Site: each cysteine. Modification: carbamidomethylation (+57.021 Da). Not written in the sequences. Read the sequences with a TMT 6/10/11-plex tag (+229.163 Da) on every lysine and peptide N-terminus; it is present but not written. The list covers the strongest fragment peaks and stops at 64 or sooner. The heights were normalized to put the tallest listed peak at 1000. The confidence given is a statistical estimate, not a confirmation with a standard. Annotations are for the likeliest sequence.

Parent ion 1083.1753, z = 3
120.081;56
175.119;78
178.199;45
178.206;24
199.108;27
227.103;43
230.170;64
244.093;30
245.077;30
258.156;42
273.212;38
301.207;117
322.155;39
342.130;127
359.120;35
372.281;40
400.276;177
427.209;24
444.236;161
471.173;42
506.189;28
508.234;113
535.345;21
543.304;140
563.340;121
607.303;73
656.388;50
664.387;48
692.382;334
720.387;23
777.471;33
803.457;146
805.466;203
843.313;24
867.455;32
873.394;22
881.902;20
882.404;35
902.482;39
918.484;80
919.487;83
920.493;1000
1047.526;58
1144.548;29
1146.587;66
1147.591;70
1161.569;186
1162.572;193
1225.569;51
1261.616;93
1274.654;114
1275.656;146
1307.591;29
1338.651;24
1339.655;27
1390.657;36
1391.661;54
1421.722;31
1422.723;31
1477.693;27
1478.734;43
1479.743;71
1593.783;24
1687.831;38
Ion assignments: y1 = 175.119; y2 = 322.155; y3 = 508.234; y4 = 607.303; y5 = 720.387; y6 = 867.455; y9 = 1225.569; y10 = 1338.651; b1 = 301.207; b2 = 400.276; b3 = 563.340; b4 = 692.382; b5 = 805.466; b6 = 920.493; b8 = 1146.587; b9 = 1261.616; b10 = 1390.657; b11 = 1477.693; y2-CH4SO = 258.156; y3-CH4SO = 444.236; y4-CH4SO = 543.304; y5-CH4SO = 656.388; y6-CH4SO = 803.457; y7-CH4SO = 918.484; y8-CH4SO = 1047.526; y9-CH4SO = 1161.569; y10-CH4SO = 1274.654; y11-CH4SO = 1421.722; y12-CH4SO = 1478.734; b6-H2O = 902.482; a1 = 273.212; a2 = 372.281; a3 = 535.345; a4 = 664.387; a5 = 777.471; int(PE-CO) = 199.108; int(PE) = 227.103; int(NE) = 244.093; int(ED) = 245.077; int(DPE) = 342.130; int(NED) = 359.120; int(PEDE) = 471.173; int(NEDF) = 506.189; F immonium = 120.081; whole tag = 230.170; y7-CH4SO 13C = 919.487; b8 13C = 1147.591; y9-CH4SO 13C = 1162.572; y10-CH4SO 13C = 1275.656; y10 13C = 1339.655; b10 13C = 1391.661; y11-CH4SO 13C = 1422.723; y12-CH4SO 13C = 1479.743
Leading candidate: AVYELDPEDESNNGFINEDFIVWM(+15.99)R
Certainty: 99%
Mass error: +0.7 ppm
Share of listed intensity explained: 94%
Bond coverage: 18 of 24
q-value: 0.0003
Protein: Cell cycle control protein 50A (Tmem30a, Q8VEK0)
Species: Mus musculus
Neutral mass: 3246.504 Da
Stretches of unproven order: P7-E8, N12-F15, N17-D19

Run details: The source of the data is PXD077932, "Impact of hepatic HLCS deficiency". The sample originates from Mus musculus. Digested with trypsin. Acquisition details: instrument Orbitrap Fusion Lumos, fragmentation HCD.